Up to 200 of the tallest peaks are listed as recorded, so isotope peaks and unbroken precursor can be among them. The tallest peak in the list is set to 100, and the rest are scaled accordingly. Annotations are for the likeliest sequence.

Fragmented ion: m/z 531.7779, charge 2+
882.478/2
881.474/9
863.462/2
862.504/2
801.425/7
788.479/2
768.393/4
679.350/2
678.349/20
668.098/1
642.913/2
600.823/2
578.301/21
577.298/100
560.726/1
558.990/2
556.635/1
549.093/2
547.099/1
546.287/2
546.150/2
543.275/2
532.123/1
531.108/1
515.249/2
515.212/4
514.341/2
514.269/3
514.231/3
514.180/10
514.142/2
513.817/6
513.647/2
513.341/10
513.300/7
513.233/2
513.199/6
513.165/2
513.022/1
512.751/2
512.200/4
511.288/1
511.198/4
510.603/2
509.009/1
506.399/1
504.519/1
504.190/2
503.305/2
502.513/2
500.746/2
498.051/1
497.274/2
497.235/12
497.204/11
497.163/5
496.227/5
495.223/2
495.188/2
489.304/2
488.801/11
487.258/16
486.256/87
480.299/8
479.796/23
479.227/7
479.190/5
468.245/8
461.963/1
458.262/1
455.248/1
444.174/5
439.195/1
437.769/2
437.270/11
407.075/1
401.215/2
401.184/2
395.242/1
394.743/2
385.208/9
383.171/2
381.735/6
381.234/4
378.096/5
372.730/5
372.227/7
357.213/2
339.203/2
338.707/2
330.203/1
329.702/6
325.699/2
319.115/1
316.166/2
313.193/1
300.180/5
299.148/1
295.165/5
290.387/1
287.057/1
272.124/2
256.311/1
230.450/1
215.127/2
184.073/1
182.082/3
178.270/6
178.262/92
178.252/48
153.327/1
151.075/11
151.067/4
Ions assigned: y5 (577.298), b5 (486.256), y5 M+1 (578.301), y6 (678.349), b5 M+1 (487.258), b4 (385.208), b9 (881.474), b5-H2O (468.245), y2 (295.165), b8 (768.393), y1 (182.082), a4 (357.213), b9-H2O (863.462), b3 (272.124), internal PQL (339.203), b6 (543.275), b9 M+1 (882.478), y6 M+1 (679.350), a5 (458.262)
ID: GVDLTGPQLY
Est. probability: 99%
Modifications: none | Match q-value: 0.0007 | Measured neutral mass: 1061.541 Da

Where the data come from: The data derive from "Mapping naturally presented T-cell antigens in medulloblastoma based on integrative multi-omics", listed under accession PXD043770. Organism(s): Homo sapiens. The sample: material: brain tumor tissue; clinical group: medulloblastoma; extract: HLA class I immunoprecipitation (W6/32). No protease digestion was performed before the peptides were measured. Run on Orbitrap Fusion Lumos, fragmented with CID.